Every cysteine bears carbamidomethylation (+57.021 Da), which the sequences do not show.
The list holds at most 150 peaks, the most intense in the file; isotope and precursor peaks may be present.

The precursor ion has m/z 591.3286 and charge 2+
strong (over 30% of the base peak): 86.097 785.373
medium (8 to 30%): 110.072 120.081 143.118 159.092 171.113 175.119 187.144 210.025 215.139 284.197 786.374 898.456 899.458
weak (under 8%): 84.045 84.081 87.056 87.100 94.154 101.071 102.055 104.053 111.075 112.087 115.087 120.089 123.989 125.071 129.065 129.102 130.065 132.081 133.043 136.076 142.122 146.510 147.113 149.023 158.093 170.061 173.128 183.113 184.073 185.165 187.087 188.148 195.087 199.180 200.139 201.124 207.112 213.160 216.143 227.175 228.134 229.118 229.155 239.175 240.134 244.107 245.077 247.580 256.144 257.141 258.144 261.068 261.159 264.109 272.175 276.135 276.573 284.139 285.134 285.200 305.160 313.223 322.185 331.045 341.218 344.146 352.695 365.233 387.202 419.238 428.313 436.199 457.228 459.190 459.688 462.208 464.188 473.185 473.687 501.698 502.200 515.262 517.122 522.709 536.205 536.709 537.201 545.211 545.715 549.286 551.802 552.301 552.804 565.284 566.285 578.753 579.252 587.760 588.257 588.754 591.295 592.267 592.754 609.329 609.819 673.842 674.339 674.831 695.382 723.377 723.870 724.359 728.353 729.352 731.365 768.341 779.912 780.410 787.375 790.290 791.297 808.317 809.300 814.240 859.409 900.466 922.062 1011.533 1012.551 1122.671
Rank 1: GLIIGYGWFR
How sure: secure, 99%
Error: +2.8 ppm | Bond coverage: 7 of 9 | Order not shown by the fragments: G1-L2, G7-W8
Interpreted peaks: y1 = 175.12 | y2 = 322.19 | y4 = 565.28 | y5 = 728.35 | y6 = 785.37 | y7 = 898.46 | y8 = 1011.53 | b2 = 171.11 | b3 = 284.20 | y1-NH3 = 158.09 | y2-NH3 = 305.16 | y6-NH3 = 768.34 | a2 = 143.12 | int. LI-CO = 199.18 | int. LI = 227.18 | int. GW = 244.11 | Imm-L/I = 86.10 | Imm-R-NH3 = 112.09 | Imm-F = 120.08 | Imm-Y = 136.08 | Imm-W = 159.09 | Imm-L/I isotope = 87.10 | b3 isotope = 285.20 | y4 isotope = 566.29 | y5 isotope = 729.35 | y6 isotope = 786.37 | y6 2nd isotope = 787.38 | y7 isotope = 899.46 | y7 2nd isotope = 900.47

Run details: Organism of origin: Ovis aries. Enzymatic digestion was performed using trypsin. The peptides were measured on Q Exactive Plus.